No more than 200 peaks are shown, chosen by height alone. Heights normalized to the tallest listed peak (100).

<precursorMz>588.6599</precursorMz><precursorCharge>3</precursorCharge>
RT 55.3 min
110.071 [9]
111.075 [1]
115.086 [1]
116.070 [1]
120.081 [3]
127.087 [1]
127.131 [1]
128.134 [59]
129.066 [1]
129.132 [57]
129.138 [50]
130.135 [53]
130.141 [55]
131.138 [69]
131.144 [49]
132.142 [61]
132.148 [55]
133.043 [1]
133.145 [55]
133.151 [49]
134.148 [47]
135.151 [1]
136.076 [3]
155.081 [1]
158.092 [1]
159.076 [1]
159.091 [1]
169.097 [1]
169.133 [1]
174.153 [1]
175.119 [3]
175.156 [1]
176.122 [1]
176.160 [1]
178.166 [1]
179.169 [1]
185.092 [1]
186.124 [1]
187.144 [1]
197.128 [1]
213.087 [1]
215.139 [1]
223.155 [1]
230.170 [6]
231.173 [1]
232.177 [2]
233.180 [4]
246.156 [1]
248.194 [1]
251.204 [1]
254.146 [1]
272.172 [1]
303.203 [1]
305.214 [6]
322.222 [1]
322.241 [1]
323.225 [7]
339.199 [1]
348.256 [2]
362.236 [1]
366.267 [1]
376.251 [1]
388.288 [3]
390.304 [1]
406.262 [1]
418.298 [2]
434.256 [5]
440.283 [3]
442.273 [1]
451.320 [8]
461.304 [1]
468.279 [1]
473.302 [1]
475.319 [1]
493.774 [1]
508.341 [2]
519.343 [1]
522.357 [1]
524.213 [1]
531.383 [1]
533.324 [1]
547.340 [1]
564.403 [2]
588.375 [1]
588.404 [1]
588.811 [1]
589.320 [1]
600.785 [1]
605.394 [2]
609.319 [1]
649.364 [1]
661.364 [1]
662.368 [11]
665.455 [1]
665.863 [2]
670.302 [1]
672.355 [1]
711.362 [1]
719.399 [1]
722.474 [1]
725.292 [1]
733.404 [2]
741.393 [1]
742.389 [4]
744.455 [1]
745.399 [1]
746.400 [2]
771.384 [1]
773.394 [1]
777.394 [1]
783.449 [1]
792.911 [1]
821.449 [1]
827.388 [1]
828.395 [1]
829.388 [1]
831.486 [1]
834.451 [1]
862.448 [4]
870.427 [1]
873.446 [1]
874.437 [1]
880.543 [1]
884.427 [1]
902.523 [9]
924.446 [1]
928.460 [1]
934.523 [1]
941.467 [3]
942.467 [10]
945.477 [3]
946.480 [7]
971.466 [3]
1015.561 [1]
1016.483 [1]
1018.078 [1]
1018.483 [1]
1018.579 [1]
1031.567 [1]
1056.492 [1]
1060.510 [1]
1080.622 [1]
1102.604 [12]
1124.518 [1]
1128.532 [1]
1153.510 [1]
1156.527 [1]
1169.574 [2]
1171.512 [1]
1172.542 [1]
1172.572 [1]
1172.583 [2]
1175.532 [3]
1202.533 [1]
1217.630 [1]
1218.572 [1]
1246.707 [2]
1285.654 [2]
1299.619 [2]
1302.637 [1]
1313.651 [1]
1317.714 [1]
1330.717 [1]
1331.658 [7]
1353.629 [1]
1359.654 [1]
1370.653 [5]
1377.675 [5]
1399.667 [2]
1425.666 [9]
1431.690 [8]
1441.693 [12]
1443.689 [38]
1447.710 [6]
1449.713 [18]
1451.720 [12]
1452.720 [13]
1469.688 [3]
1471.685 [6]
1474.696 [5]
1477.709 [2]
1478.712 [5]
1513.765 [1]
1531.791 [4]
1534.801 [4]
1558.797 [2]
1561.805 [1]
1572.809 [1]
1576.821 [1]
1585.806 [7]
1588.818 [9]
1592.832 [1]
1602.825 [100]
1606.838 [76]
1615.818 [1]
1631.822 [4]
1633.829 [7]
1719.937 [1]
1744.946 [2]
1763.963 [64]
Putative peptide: unidentified

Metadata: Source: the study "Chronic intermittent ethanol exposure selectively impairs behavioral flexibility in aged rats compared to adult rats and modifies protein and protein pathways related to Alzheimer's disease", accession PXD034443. The biological material was derived from Rattus norvegicus. Experimental condition: material: hippocampus; time: aged (70 weeks old at start); tmt mix: ethanol gavage and water gavage rats; fraction: 17. Protease: trypsin. These spectra were measured on Q Exactive HF.